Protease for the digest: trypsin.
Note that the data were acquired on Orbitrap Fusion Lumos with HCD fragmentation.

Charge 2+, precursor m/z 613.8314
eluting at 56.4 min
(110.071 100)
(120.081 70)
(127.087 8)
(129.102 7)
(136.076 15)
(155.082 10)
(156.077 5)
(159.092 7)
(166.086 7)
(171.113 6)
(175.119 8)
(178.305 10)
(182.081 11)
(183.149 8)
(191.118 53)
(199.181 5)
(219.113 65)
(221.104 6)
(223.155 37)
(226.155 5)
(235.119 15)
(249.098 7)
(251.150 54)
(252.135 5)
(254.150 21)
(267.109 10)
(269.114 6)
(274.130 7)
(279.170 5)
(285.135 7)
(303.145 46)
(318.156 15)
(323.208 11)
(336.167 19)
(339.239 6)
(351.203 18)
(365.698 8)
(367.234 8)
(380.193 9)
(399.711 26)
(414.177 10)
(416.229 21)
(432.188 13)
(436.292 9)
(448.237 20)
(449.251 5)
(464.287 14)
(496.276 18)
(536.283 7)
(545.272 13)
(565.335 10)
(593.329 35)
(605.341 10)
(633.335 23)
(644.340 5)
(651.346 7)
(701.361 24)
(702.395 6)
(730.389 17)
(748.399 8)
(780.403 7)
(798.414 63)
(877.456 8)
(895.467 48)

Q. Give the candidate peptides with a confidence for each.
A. FALPPGVLEHF
Estimated confidence: very high
Close rivals: none found

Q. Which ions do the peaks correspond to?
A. 110.071: immonium H, 120.081: immonium F, 219.113: b2, 798.414: y7, 191.118: a2, 895.467: y8, 303.145: y2, 593.329: PPGVLE internal, 399.711: y7(2+), 701.361: y6, 633.335: PGVLEH internal, 254.150: PGV internal, 448.237: y8(2+), 351.203: PPGV internal, 496.276: PGVLE internal, 464.287: PPGVL internal, 432.188: y3, 545.272: y4, 155.082: PG internal, 267.109: EH internal, 414.177: y3-H2O, 380.193: LEH internal, 367.234: PGVL internal, 127.087: PG-CO internal, 877.456: y8-H2O, 249.098: EH-H2O internal, 285.135: y2-H2O, 166.086: y1, 780.403: y7-H2O, 644.340: y5, 252.135: PPG internal

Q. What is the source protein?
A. Tyrosinase copper-binding domain-containing protein (O3P69_015331, A0AAW0T4M2), residues 414 to 424; the same sequence is also encoded elsewhere (other genes: 5).